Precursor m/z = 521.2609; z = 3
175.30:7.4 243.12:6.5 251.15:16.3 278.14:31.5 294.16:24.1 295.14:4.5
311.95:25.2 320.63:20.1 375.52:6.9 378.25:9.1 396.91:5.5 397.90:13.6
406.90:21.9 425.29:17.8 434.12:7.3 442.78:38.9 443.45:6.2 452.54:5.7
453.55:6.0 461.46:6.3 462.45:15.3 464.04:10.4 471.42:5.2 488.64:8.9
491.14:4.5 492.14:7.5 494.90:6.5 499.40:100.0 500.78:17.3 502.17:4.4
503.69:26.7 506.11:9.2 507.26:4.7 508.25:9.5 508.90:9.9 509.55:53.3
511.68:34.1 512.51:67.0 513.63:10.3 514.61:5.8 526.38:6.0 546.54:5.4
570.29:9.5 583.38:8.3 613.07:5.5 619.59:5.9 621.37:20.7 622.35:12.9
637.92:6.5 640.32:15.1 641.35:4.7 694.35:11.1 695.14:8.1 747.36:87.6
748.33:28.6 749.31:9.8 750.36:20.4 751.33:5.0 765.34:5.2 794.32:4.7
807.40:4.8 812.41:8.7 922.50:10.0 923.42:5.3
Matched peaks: 425.29 y3 +IHR, 526.38 y4 +T, 583.38 y5 +G, 640.32 y6 +G, 378.25 y7 2+ +D, 812.41 y8 +G, 406.90 y8 2+, 471.42 y9 2+ +E, 508.25 b4, 621.37 b5 +I, 750.36 b6 +E, 807.40 b7 +G, 922.50 b8 +D, 694.35 b13 2+, 294.16 y2-H2O, 397.90 y8-H2O 2+, 491.14 b4-NH3, 641.35 y6 iso1, 751.33 b6 iso1
Putative peptide: YRGMIEGDGGTIHR [0.99]
Theoretical neutral mass: 1560.7467 Da | Explained intensity: 22% | From protein: Small ribosomal subunit protein bS6 (rpsF, A0A1E7YYF3) | Location: 25-38 | Organism: Acidithiobacillus caldus | Observed mass: 1560.761 Da | Stretches of unproven order: Y1-M4, I12-H13

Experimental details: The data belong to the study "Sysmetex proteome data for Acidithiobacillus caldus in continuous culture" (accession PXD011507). Material from Acidithiobacillus caldus was analysed. Acetone-precipitated proteins dissolved in urea/thiourea, reduced with DTT, alkylated with iodoacetamide, digested with LysC then trypsin, desalted on STAGE tips; nano-LC with a 180 min gradient, Orbitrap MS/MS, positive mode, data-dependent acquisition. Recorded for this sample: strain: DSM 8584; genome: GCF_000175575.2; setting: axenic continuous culture, 38 °C; medium: Mackintosh basal salt medium with 5 mM potassium tetrathionate, pH 2.0. Digestion enzyme: trypsin. Data were collected with CID fragmentation on LTQ Orbitrap Elite. Fragments were measured at unit resolution, so match them within 0.5 m/z.